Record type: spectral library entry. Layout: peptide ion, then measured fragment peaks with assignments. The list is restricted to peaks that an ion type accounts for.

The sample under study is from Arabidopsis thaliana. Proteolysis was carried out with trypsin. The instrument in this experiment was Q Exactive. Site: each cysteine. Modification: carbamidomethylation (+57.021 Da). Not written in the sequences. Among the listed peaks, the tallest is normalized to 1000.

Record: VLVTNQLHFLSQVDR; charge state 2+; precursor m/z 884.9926
173.128=86 <VT-CO internal>
175.119=501 <y1>
185.165=475 <a2>
201.122=121 <VT internal>
213.160=745 <b2>
216.098=137 <TN internal>
243.110=99 <NQ internal>
312.228=52 <b3>
344.157=179 <TNQ internal>
501.258=49 <y8 2+>
517.272=53 <y4>
604.306=324 <y5>
717.388=373 <y6>
729.381=89 <y12 2+>
864.456=770 <y7>
1001.516=1000 <y8>
1114.604=389 <y9>
1225.636=48 <y10-NH3>
1242.667=158 <y10>
1356.699=224 <y11>
1556.810=102 <y13>
Assignment confidence: near certain